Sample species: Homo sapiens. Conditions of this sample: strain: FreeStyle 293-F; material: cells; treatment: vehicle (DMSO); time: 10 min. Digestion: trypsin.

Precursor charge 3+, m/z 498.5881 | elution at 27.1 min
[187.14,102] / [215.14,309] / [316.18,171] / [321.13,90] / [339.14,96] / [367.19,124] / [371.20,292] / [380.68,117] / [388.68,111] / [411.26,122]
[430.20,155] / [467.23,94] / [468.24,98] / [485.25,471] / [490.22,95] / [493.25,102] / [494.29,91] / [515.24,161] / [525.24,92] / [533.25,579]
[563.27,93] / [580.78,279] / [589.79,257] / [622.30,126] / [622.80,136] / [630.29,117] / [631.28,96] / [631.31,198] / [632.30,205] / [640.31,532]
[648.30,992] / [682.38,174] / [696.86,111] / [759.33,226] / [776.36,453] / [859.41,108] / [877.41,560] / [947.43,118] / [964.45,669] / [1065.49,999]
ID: TLTLTSTQYNSHK (confident)
Modifications: none | Chemical formula: C64H104N18O23 | Precursor error: -6.5 ppm | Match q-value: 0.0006 | Measured neutral mass: 1492.742 Da | Specificity: one end was not made by the enzyme
Labelled peaks: 1065.49 y9 | 648.30 y5 | 964.45 y8 | 533.25 y9^2 | 877.41 y7 | 640.31 y11^2 | 485.25 y4 | 776.36 y6 | 215.14 b2 | 371.20 y3 | 580.78 y10-18^2 | 589.79 y10^2 | 759.33 y6-17 | 631.31 y11-18^2 | 316.18 b3 | 430.20 y7-18^2 | 411.26 b4-18 | 947.43 y8-17 | 630.29 y5-18 | 388.68 y6^2 | 696.86 y12^2 | 187.14 a2 | 339.14 internal NSH | 631.28 y5-17 | 467.23 y4-18 | 321.13 internal NSH-18